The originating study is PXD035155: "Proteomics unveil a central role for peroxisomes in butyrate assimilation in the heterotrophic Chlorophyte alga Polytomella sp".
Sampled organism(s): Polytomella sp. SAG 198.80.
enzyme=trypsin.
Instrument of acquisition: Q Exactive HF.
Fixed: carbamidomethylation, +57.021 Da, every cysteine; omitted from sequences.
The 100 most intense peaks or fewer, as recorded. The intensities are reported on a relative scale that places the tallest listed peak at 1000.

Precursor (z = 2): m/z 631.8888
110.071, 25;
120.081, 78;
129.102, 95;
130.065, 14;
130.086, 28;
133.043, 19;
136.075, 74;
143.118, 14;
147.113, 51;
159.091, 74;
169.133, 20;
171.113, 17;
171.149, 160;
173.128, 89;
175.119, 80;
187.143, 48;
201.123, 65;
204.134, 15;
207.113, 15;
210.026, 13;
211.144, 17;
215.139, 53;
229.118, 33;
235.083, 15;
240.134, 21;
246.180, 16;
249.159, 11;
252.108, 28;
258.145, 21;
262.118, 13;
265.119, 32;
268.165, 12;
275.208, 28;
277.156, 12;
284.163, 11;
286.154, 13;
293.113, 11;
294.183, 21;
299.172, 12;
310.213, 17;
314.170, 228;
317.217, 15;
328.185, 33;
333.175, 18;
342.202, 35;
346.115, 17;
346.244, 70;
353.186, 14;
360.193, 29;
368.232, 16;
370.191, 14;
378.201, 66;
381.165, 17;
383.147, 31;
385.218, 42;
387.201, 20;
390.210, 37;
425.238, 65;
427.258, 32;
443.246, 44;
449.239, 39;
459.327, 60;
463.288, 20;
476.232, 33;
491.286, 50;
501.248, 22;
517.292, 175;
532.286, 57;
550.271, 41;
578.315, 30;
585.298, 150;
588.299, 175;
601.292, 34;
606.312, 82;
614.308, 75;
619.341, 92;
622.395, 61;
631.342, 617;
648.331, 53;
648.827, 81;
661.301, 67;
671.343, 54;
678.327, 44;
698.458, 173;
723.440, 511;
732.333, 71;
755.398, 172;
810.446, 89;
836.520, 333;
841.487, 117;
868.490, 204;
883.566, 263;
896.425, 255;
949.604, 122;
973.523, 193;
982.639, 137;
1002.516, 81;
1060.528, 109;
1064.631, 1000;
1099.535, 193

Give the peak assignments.
ion	m/z
y1	147.113
y2	275.208
y3	346.244
y4	459.327
y5	622.395
y6	723.440
y7	836.520
y8	949.604
y9	1064.631
b3	314.170
b4	427.258
y1-H2O	129.102
y1-NH3	130.086
a2	171.149
internal VDL	328.185
internal DLI	342.202
internal ITY-H2O	360.193
internal ITY	378.201
internal DLIT	443.246
internal TYIA	449.239
internal LITY	491.286
immonium Y	136.075

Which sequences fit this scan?
VVDLITYIAKK
Est. probability: 99%
Close rivals: none in contention